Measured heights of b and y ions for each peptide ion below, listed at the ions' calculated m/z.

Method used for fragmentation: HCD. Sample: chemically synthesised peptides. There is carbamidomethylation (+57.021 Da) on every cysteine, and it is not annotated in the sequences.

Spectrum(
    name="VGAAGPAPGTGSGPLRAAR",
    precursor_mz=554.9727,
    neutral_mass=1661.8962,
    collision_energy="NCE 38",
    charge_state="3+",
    peak_list=[(157.0972, 24, "b(2)"), (175.1190, 12, "y(1)"), (228.1343, 21, "b(3)"), (299.1714, 2, "b(4)"), (317.1932, 3, "y(3)"), (370.7299, 1, "y(7)++"), (442.7567, 2, "y(9)++"), (493.2805, 4, "y(10)++"), (521.7913, 11, "y(11)++"), (570.3176, 100, "y(12)++"), (605.8362, 16, "y(13)++"), (654.3625, 39, "y(14)++"), (673.8624, 2, "b(16)++"), (682.8733, 44, "y(15)++"), (718.3918, 17, "y(16)++"), (740.4526, 1, "y(7)"), (753.9104, 4, "y(17)++"), (782.4211, 14, "y(18)++"), (884.5061, 1, "y(9)"), (1042.5752, 2, "y(11)"), (1139.6279, 4, "y(12)")]
)

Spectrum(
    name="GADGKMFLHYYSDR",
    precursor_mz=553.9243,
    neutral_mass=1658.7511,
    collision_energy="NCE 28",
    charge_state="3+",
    peak_list=[(129.0659, 35, "b(2)"), (175.1190, 35, "y(1)"), (244.0928, 13, "b(3)"), (290.1459, 2, "y(2)"), (301.1143, 3, "b(4)"), (352.1559, 3, "y(5)++"), (377.1779, 17, "y(3)"), (420.6854, 52, "y(6)++"), (429.2092, 5, "b(5)"), (477.2274, 8, "y(7)++"), (479.2342, 64, "b(9)++"), (540.2413, 79, "y(4)"), (550.7616, 15, "y(8)++"), (560.2497, 4, "b(6)"), (560.7659, 18, "b(10)++"), (616.2819, 47, "y(9)++"), (642.2975, 4, "b(11)++"), (680.3293, 13, "y(10)++"), (685.8135, 1, "b(12)++"), (703.3046, 100, "y(5)"), (707.3181, 12, "b(7)"), (708.8401, 43, "y(11)++"), (743.3270, 10, "b(13)++"), (766.3536, 57, "y(12)++"), (820.4022, 37, "b(8)"), (840.3635, 20, "y(6)"), (953.4476, 5, "y(7)"), (957.4611, 5, "b(9)"), (1100.5160, 4, "y(8)"), (1231.5564, 3, "y(9)")]
)

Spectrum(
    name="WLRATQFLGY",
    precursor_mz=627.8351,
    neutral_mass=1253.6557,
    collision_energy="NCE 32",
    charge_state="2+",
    peak_list=[(182.0812, 93, "y(1)"), (239.1026, 100, "y(2)"), (300.1707, 3, "b(2)"), (352.1867, 15, "y(3)"), (378.7112, 18, "b(6)++"), (452.2454, 21, "b(7)++"), (456.2718, 7, "b(3)"), (499.2551, 3, "y(4)"), (508.7874, 4, "b(8)++"), (537.2982, 3, "b(9)++"), (628.3566, 18, "b(5)"), (756.4152, 51, "b(6)"), (903.4835, 93, "b(7)"), (955.4996, 7, "y(8)"), (1016.5676, 47, "b(8)"), (1068.5836, 2, "y(9)"), (1073.5891, 26, "b(9)")]
)

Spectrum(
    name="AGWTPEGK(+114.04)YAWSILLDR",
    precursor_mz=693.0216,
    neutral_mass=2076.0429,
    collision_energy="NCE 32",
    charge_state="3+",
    peak_list=[(129.0659, 5, "b(2)"), (175.1190, 28, "y(1)"), (258.6606, 1, "y(4)++"), (290.1459, 13, "y(2)"), (315.1452, 29, "b(3)"), (403.2299, 32, "y(3)"), (416.1928, 35, "b(4)"), (516.3140, 62, "y(4)"), (629.3981, 37, "y(5)"), (642.2882, 2, "b(6)"), (689.8775, 2, "y(10)++"), (716.4301, 100, "y(6)"), (718.3882, 15, "y(11)++"), (831.4359, 84, "y(13)++"), (881.9598, 15, "y(14)++"), (902.5094, 63, "y(7)"), (941.4476, 4, "b(8)"), (973.5466, 39, "y(8)"), (1104.5109, 2, "b(9)"), (1136.6099, 33, "y(9)"), (1175.5480, 6, "b(10)"), (1378.7478, 2, "y(10)"), (1435.7692, 10, "y(11)"), (1564.8118, 3, "y(12)")]
)